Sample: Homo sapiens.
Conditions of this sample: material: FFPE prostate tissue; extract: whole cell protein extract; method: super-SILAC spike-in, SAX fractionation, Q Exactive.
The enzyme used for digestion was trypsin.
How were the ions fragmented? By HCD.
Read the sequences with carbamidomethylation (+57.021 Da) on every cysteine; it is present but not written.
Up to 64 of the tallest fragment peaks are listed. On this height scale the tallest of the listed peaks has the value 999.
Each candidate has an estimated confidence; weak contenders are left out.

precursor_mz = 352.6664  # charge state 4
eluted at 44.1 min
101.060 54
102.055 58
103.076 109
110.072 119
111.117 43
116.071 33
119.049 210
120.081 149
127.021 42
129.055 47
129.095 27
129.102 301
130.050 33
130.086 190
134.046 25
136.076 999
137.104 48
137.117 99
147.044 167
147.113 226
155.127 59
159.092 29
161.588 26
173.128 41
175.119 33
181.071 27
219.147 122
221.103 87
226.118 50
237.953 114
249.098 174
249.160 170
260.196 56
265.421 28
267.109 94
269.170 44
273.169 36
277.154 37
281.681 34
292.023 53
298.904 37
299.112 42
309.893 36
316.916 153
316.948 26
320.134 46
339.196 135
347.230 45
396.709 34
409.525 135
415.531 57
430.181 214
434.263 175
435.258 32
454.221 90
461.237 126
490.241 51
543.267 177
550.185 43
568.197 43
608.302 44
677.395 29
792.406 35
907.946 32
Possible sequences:
  YEHAN(deam)DDKSSLK [confident, 99%]
PTMs: deamidation on N5
Molecular formula: C59H90N16O24
Precursor mass error: +3.6 ppm
Intensity explained: 43%
Cleavages seen: 9 of 11
From protein: Pyridoxal-dependent decarboxylase domain-containing protein 1 (PDXDC1, Q6P996)
Position in protein: 525-536
Organism: Homo sapiens
Order not fixed by the main ion series: E2-A4
Peak identities: 102.06 = imm. E; 110.07 = imm. H; 129.10 = y1-H2O; 130.09 = y1-NH3; 136.08 = imm. Y; 147.11 = y1; 260.20 = y2; 273.17 = y5-NH3^2+; 281.68 = y5^2+; 339.20 = y6^2+; 347.23 = y3; 396.71 = y7^2+; 415.53 = y11^3+; 434.26 = y4; 454.22 = y8^2+; 677.40 = y6; 792.41 = y7